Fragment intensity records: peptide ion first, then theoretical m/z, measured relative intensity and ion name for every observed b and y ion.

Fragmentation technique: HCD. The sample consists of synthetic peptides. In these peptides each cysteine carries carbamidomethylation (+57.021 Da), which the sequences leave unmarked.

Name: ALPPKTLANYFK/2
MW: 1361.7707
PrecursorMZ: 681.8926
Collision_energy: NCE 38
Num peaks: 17
147.11 53 y1
185.13 22 b2
282.18 3 b3
294.18 44 y2
457.24 13 y3
492.78 13 y8^2+
541.31 55 y9^2+
571.29 21 y4
589.83 100 y10^2+
608.38 14 b6
642.32 27 y5
755.41 29 y6
856.46 71 y7
906.54 2 b9
984.55 29 y8
1081.60 63 y9
1178.66 18 y10

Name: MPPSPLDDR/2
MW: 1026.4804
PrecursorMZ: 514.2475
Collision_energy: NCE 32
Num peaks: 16
175.12 11 y1
229.10 12 b2
290.15 21 y2
308.16 6 y5^2+
326.15 4 b3
351.67 2 y6^2+
400.20 12 y7^2+
405.17 1 y3
413.19 2 b4
448.73 81 y8^2+
518.26 1 y4
615.31 17 y5
702.34 10 y6
738.35 1 b7
799.39 100 y7
896.45 13 y8

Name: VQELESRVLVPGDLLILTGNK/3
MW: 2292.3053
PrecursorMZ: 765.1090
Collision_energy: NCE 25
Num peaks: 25
147.11 3 y1
228.13 6 b2
318.18 4 y3
357.18 5 b3
419.22 6 y4
421.72 10 b7^2+
470.26 4 b4
471.26 23 b8^2+
527.80 28 b9^2+
532.31 5 y5
570.83 100 y11^2+
577.33 16 b10^2+
620.37 6 y12^2+
645.39 10 y6
758.48 8 y7
842.44 7 b7
912.53 10 y17^2+
941.51 18 b8
969.08 7 y18^2+
1033.60 5 y19^2+
1043.61 4 y10
1054.59 28 b9
1140.66 63 y11
1153.66 54 b10
1239.73 7 y12

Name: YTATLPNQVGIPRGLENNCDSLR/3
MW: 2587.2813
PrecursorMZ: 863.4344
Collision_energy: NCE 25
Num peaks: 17
265.12 5 b2
336.16 1 b3
375.24 2 y3
437.20 6 b4
550.29 4 b5
715.84 6 y12^2+
772.39 1 y13^2+
800.90 7 y14^2+
850.43 3 y15^2+
914.46 1 y16^2+
971.48 3 y17^2+
1020.01 100 y18^2+
1076.55 10 y19^2+
1127.07 9 y20^2+
1158.62 1 b11
1162.59 11 y21^2+
1213.12 2 y22^2+

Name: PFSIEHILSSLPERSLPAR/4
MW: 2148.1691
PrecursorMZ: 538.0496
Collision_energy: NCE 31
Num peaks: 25
175.12 5 y1
245.13 9 b2
332.16 3 b3
350.22 3 y6^2+
356.18 35 b6^2+
412.72 13 b7^2+
463.26 6 y8^2+
469.26 2 b8^2+
519.81 2 y9^2+
525.97 16 y14^3+
556.29 2 b10^2+
563.32 11 y10^2+
568.98 5 y15^3+
574.29 9 b5
606.68 3 y16^3+
606.84 51 y11^2+
635.35 4 b17^3+
635.69 59 y17^3+
663.38 100 y12^2+
684.71 52 y18^3+
711.35 21 b6
719.92 27 y13^2+
788.45 9 y14^2+
852.97 3 y15^2+
909.52 2 y16^2+

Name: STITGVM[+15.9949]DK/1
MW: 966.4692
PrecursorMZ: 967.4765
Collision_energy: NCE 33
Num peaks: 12
147.11 6 y1
189.09 6 b2
262.14 18 y2
302.17 9 b3
403.22 17 b4
409.18 100 y3
460.24 21 b5
508.24 22 y4
559.31 18 b6
565.27 55 y5
666.31 59 y6
779.40 9 y7

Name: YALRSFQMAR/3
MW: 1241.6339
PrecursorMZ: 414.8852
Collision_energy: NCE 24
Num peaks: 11
175.12 4 y1
235.11 7 b2
246.16 3 y2
377.20 9 y3
448.23 4 y7^2+
504.77 79 y8^2+
540.29 100 y9^2+
591.32 1 b5
738.39 2 b6
739.36 2 y6
866.45 1 b7